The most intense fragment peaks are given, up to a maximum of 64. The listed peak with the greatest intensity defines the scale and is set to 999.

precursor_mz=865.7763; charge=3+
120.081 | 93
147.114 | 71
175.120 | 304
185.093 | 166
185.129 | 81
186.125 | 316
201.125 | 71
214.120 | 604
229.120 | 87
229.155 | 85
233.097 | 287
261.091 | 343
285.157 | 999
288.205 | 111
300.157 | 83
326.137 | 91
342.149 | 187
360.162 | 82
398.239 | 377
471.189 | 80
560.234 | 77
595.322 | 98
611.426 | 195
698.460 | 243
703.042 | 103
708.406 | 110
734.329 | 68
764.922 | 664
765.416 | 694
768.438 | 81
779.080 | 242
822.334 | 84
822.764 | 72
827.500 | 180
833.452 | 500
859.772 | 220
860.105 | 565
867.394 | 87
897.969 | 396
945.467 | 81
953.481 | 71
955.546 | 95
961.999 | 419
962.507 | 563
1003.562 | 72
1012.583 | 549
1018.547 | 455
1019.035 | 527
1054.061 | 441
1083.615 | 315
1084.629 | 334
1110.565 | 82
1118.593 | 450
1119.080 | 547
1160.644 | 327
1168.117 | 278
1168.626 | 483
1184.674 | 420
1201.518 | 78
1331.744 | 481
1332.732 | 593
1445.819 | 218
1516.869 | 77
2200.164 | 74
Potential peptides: {"EMVEALQEHPRDPNQILIGYSR": "firm"}
Chemical formula: C112H179N33O36S
Bond coverage: 13 of 21
Fragment annotation: 764.922 = y13++; 860.105 = parent-NH3+++; 962.507 = y16++ isotope; 833.452 = y14++; 1168.626 = y20++ isotope; 1018.547 = y17++; 1118.593 = y19++; 1054.061 = y18++; 961.999 = y16++; 897.969 = y15++; 261.091 = b2+; 1160.644 = y10+; 175.120 = y1+; 233.097 = a2+; 1168.117 = y20++; 779.080 = y20+++; 859.772 = parent-H2O+++; 342.149 = b3-H2O+; 708.406 = y6+; 595.322 = y5+; 300.157 = VEA internal; 360.162 = b3+; 471.189 = b4-H2O+; 560.234 = b5+; 822.764 = y21+++; 953.481 = y16-NH3++

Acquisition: Sample: Homo sapiens. The spectra were recorded with HCD fragmentation.